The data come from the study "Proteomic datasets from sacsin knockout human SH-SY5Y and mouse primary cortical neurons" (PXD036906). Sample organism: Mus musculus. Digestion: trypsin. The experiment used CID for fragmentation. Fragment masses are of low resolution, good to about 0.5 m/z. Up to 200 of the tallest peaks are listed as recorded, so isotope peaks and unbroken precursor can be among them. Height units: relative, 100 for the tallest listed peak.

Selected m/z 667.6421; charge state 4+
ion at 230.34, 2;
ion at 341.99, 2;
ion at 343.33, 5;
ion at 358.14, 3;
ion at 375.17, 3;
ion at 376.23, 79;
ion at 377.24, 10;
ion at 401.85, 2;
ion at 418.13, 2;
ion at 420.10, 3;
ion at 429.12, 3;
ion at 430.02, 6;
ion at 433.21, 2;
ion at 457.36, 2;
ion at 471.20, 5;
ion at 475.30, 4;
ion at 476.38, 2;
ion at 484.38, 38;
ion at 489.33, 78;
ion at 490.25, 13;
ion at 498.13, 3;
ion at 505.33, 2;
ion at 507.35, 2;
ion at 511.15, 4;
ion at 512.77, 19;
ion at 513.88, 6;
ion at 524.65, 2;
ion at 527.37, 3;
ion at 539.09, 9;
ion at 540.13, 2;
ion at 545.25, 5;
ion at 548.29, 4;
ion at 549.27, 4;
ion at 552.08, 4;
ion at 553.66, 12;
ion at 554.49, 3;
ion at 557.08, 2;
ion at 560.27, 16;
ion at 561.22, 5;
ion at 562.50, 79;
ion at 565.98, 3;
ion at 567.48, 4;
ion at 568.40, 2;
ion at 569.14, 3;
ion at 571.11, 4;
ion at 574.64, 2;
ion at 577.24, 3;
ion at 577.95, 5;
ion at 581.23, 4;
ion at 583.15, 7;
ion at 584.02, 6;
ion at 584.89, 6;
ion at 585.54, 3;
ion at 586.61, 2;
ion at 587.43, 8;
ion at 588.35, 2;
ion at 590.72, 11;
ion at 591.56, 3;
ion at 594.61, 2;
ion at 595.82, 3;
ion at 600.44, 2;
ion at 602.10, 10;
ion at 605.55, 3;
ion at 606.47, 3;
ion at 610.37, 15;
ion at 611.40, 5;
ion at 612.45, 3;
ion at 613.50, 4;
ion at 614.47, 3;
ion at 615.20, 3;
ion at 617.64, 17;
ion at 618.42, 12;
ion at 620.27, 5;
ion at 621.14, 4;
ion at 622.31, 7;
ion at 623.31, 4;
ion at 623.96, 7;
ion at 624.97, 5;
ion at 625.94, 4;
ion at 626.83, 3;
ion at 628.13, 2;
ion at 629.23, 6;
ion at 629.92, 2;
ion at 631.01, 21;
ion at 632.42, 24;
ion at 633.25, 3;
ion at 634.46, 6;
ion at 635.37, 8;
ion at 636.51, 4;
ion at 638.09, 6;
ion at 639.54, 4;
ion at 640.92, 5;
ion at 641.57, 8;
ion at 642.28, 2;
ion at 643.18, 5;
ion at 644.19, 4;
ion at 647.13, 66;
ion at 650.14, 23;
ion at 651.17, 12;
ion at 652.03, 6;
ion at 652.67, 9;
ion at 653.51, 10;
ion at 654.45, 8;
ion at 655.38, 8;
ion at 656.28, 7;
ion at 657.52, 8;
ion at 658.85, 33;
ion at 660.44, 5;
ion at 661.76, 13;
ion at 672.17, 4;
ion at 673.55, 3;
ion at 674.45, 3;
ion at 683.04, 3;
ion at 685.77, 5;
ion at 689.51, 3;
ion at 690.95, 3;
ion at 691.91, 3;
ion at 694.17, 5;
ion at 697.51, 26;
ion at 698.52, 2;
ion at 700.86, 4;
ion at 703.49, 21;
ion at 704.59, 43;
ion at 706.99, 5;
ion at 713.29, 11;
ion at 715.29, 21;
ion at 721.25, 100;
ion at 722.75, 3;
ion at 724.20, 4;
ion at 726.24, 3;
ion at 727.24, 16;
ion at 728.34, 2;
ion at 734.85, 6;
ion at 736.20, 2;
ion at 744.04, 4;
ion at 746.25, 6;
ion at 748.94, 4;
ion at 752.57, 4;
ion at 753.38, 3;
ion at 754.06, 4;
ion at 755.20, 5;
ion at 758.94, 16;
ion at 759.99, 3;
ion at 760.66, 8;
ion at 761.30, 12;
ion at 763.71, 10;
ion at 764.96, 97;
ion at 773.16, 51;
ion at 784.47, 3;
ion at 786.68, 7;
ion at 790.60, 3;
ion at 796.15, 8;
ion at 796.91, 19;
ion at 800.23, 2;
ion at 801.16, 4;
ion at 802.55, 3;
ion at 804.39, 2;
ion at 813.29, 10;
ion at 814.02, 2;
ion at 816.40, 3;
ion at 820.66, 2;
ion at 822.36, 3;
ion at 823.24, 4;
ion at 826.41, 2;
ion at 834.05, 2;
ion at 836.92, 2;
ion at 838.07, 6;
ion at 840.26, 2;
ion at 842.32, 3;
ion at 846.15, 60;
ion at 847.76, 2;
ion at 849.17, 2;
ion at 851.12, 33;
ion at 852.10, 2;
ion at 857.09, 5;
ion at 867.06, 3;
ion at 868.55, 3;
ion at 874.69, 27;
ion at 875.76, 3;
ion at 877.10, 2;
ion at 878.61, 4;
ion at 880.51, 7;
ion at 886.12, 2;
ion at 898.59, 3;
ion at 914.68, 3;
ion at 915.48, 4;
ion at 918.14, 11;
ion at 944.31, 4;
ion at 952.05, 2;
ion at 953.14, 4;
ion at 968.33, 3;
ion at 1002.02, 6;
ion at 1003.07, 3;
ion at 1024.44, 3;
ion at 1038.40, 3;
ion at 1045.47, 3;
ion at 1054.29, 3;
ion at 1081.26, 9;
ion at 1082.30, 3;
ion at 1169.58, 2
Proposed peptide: [TMT6plex]-LPAVGGNEGVGQVIAVGSSVSALK[TMT6plex]
Confidence: very high, 99%
Lower-ranked matches: n/a
Modifications: a TMT 6/10/11-plex tag on the N-terminus and a TMT 6/10/11-plex tag on K24
Chemical formula: C112[13C]8H205N29[15N]2O36
Calculated monoisotopic mass: 2666.5373 Da
Mass error: +0.8 ppm
Intensity explained: 38%
Bonds covered: 13 of 23
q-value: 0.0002
Source protein: Enoyl-[acyl-carrier-protein] reductase, mitochondrial (Mecr, Q9DCS3)
Species: Mus musculus
Measured neutral mass: 2666.539 Da
Peaks accounted for: y1 376.23; y1 isotope 377.24; b8++ 484.38; y2 489.33; y2 isotope 490.25; y9++ 539.09; y3 560.27; y3 isotope 561.22; b10++ 562.50; b4 610.37; b4 isotope 611.40; y11++ 631.01; y4 647.13; b13++ 704.59; b14++ 761.30; y14++ 773.16; b15++ 796.91; b16++ 846.15; y16++ 851.12; b17++ 874.69; b18++ 918.14; b22-H2O++ 1081.26